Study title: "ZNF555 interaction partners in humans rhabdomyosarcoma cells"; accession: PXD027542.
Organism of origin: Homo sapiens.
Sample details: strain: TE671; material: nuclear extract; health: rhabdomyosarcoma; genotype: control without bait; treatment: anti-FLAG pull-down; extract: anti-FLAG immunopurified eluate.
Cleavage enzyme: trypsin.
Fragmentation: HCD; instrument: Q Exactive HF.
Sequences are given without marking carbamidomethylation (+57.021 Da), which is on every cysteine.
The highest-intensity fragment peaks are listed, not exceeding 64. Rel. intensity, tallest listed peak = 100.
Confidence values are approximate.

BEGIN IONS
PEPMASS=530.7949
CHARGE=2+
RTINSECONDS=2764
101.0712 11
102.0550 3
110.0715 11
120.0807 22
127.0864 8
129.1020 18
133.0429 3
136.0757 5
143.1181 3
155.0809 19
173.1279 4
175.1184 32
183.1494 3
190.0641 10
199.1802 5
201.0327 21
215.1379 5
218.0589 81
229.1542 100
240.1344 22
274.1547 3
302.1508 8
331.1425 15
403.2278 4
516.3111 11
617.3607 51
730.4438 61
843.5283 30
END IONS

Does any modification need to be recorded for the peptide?
Negative.

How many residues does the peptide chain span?
9 residues long.

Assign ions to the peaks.
175.1184  y1 +R
403.2278  y3 +VE
516.3111  y4 +L
617.3607  y5 +T
730.4438  y6 +L
843.5283  y7 +I
218.0589  b2 +GC
331.1425  b3 +I
190.0641  a2
215.1379  internal-LT
102.0550  imm. E
133.0429  imm. C(cam)

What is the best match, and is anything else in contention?
GCILTLVER
Reliability: secure, 99%

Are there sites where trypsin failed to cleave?
No.

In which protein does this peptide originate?
Eukaryotic translation initiation factor 3 subunit C-like protein (EIF3CL, B5ME19), residues 443 to 451 (shared; other genes: 1).